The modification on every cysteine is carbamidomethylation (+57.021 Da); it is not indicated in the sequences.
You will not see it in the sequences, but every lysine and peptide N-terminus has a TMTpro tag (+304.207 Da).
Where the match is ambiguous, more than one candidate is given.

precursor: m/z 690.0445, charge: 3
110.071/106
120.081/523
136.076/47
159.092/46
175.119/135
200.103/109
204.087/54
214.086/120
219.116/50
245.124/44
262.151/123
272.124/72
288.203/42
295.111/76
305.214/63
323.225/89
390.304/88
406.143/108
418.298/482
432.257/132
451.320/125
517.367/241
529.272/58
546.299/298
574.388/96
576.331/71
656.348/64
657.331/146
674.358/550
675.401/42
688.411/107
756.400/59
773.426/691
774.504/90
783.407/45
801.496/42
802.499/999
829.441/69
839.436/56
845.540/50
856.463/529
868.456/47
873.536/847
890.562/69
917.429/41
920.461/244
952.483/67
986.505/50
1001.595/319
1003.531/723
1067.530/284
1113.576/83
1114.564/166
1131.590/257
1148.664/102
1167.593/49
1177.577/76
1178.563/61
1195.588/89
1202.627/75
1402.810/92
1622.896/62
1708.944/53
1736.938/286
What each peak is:
175.119	y1 +R
262.151	y2 +S
432.257	y4 +GL
546.299	y5 +N
674.358	y6 +Q
773.426	y7 +V
920.461	y8 +M(ox)
1067.530	y9 +F
1195.588	y10 +Q
418.298	b1 +I
517.367	b2 +V
574.388	b3 +G
802.499	b5 +DL
873.536	b6 +A
1001.595	b7 +Q
1148.664	b8 +F
245.124	y2-NH3
529.272	y5-NH3
656.348	y6-H2O
657.331	y6-NH3
756.400	y7-NH3
856.463	y8-CH4SO
1003.531	y9-CH4SO
1131.590	y10-CH4SO
1177.577	y10-H2O
1178.563	y10-NH3
1202.627	y11-CH4SO
390.304	a1
774.504	a5
845.540	a6
200.103	internal AQ
272.124	internal VGD
295.111	internal FM(ox)
120.081	immonium F
305.214	tag ion
First choice: IVGDLAQFM(ox)VQNGLSR (firm)
Molecular formula: C84[13C]7H151N23[15N]2O27S
Monoisotopic mass: 2067.1108 Da
Intensity explained: 79%
Cleavages seen: 13 of 15
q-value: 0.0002
Organism: Rattus norvegicus
Observed mass: 2067.112 Da
Order taken from the database: D4-L5, G13-L14

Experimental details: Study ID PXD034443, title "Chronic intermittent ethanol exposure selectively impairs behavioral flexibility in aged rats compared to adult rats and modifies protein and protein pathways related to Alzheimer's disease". Species of origin: Rattus norvegicus. Proteins were cut into peptides with trypsin. MS/MS acquired on Q Exactive HF.